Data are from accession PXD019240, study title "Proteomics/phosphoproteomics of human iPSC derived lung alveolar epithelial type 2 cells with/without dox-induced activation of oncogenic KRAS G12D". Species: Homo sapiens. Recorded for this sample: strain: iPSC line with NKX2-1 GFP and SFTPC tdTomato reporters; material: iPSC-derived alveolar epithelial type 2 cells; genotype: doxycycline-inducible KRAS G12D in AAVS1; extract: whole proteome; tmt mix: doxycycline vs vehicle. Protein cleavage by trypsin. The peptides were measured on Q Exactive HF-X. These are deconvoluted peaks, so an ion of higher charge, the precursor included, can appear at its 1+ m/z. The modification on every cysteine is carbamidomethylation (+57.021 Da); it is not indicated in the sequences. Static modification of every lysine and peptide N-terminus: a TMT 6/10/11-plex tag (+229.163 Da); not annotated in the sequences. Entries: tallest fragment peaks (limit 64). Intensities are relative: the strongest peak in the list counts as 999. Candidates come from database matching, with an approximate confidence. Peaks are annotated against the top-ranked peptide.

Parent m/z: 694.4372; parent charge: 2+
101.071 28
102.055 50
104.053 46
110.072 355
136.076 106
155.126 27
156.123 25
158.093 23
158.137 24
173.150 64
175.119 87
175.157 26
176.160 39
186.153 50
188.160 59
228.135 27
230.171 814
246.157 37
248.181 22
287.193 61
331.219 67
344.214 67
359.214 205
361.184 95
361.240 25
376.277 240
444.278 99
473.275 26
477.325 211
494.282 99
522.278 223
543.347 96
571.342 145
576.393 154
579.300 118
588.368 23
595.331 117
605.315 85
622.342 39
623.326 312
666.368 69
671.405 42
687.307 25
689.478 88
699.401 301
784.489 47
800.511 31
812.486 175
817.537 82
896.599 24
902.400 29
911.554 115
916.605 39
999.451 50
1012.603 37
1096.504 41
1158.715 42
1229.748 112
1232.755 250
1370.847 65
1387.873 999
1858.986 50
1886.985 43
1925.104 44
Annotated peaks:
y1+ +K 376.277
y2+ +T 477.325
y3+ +V 576.393
y4+ +I 689.478
y5+ +Q 817.537
y6+ +V 916.605
b1+ +G 287.193
b2+ +G 344.214
b4+ +QV 571.342
b5+ +Q 699.401
b6+ +I 812.486
b7+ +V 911.554
b8+ +T 1012.603
y5-NH3+ 800.511
a3+ 444.278
a4+ 543.347
a5+ 671.405
a6+ 784.489
prec+ 1387.873
immonium Q 101.071
whole tag 230.171
Possible identities:
* GGQVQIVTK (confident)
Elemental formula: C56[13C]8H112N14[15N]2O17 | Theoretical neutral mass: 1386.8600 Da | Intensity explained: 54% | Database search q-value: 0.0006 | From protein: Microtubule-associated protein 2 (MAP2, P11137) | Protein positions: 1689-1697 | Neutral mass: 1386.860 Da